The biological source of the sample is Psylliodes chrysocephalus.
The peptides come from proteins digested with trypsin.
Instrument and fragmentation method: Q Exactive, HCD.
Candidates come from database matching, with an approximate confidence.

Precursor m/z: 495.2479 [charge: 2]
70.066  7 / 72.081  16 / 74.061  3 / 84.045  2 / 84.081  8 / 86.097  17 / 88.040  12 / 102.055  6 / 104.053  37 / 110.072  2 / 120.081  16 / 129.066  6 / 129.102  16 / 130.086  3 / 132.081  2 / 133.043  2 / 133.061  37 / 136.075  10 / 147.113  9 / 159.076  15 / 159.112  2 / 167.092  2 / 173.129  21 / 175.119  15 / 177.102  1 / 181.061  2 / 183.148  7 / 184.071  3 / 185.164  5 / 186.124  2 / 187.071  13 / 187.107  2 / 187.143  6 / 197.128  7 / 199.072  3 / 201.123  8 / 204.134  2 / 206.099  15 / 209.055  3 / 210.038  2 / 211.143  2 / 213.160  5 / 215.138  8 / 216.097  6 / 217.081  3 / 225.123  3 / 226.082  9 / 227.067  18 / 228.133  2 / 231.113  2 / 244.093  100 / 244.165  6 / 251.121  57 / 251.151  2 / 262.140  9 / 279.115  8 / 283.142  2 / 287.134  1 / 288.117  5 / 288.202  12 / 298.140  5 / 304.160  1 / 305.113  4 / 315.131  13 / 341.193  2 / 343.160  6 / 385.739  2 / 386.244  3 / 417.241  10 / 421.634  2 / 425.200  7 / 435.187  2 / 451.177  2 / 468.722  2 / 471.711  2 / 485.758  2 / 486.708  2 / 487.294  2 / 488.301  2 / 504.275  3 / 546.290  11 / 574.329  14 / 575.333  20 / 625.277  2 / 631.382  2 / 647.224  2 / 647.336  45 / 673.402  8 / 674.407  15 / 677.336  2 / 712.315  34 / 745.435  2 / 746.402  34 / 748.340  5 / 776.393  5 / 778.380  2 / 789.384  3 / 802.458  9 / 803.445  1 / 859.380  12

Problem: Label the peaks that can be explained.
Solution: 244.093 b2; 647.336 y5; 746.402 y6; 227.067 b2-17; 86.097 immonium L/I; 72.081 immonium V; 175.119 y1; 88.040 a1; 288.202 y2; 546.290 y4; 417.241 y3; 226.082 b2-18; 102.055 immonium E; 343.160 b3; 216.097 a2; 74.061 immonium T; 84.045 immonium E-18

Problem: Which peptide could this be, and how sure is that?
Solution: DQVTEELR
Probability: 99%
Further peaks fit a co-eluting peptide: DAGAVSALQR, charge 2, m/z 494.26; its peaks: 187.071 b2; 315.131 b4; 487.294 y4; 574.329 y5; 673.402 y6